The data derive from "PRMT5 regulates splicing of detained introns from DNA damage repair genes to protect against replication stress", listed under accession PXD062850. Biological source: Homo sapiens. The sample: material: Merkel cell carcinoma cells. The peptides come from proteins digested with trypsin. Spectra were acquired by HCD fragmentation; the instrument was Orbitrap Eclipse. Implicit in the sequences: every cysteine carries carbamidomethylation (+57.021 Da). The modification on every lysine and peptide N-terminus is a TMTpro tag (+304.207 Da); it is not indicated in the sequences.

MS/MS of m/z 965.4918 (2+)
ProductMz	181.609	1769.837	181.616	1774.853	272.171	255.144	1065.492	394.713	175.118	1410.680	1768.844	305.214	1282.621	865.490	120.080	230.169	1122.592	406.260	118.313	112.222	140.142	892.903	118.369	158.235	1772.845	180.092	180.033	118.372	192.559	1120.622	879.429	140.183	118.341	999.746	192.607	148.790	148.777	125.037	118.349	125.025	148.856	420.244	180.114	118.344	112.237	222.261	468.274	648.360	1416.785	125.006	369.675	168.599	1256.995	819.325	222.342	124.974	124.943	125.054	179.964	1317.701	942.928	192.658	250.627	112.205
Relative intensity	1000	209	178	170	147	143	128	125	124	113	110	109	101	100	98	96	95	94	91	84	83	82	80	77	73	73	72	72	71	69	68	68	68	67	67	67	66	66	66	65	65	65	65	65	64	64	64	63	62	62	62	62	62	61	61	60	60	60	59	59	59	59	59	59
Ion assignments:
y1 +R: 175.118
y2 +P: 272.171
y7: 865.490
y10 +AGE: 1122.592
y11 +C: 1282.621
b1 +T: 406.260
b3 +NQ: 648.360
b5 +CA: 879.429
b7 +GE: 1065.492
y2-NH3: 255.144
immonium F: 120.080
tag ion: 305.214
First choice: TNQCAGEFVVTFPR [firm, 99%]
Modified residues: only the fixed ones | Calculated monoisotopic mass: 1928.9739 Da | Error: -2.5 ppm | Explained intensity: 20% | Bond coverage: 7 of 13 | Source protein: Lysine-specific demethylase 5A (KDM5A, P29375) | Location: 555-568 | Measured neutral mass: 1928.969 Da